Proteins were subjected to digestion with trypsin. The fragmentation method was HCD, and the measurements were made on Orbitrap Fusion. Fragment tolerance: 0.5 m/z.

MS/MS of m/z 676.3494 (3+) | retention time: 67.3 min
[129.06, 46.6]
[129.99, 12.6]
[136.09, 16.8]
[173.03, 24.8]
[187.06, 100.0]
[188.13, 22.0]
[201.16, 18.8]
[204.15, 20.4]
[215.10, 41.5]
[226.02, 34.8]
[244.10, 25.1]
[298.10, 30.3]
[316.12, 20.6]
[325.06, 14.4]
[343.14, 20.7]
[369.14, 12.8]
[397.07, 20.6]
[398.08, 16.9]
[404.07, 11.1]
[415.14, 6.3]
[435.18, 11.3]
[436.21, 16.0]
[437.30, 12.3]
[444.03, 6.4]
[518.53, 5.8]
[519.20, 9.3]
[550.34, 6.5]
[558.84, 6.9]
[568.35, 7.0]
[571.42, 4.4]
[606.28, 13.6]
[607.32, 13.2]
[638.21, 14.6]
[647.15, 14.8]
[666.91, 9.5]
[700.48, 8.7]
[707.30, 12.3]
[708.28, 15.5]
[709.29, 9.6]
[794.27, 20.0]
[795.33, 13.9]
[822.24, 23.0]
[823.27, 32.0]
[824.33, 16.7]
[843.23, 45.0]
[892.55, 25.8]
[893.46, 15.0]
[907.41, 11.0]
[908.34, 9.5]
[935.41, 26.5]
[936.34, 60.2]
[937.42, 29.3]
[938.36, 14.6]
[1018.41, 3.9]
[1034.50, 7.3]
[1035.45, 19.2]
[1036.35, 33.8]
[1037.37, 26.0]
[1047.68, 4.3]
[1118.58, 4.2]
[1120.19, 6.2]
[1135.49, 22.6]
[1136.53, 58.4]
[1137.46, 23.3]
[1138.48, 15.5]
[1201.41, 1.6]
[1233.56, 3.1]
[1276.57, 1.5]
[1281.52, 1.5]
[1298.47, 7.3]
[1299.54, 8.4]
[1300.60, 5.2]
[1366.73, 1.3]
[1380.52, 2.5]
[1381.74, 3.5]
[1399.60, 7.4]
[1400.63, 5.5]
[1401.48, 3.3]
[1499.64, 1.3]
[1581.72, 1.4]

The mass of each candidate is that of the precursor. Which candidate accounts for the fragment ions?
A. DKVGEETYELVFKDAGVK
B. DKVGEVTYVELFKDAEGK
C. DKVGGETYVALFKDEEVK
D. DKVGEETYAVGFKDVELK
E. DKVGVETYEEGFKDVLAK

Option B. Per candidate, the matched b and y ions number 4 for A, 21 for B, 5 for C, 6 for D and 9 for E.

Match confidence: confident, 99%
Labelled peaks: {"y1-H2O": 129.06, "imm Y": 136.09, "y2-NH3": 187.06, "y2": 204.15, "b2-H2O": 226.02, "b2": 244.10, "y3-NH3": 316.12, "b3-H2O": 325.06, "b3": 343.14, "y4": 404.07, "y9^2": 518.53, "y5": 519.20, "y10^2": 568.35, "y17^3": 638.21, "y6": 647.15, "y12^2": 700.48, "y7": 794.27, "y15^2": 843.23, "y16^2 or b8": 892.55, "y8": 907.41, "y9-H2O": 1018.41, "y9": 1036.35, "y9 isotope": 1037.37, "y10-NH3": 1118.58, "y10": 1135.49, "b11": 1233.56, "y11": 1298.47, "b12": 1380.52, "y12-H2O": 1381.74, "y12": 1399.60, "y12 isotope": 1400.63}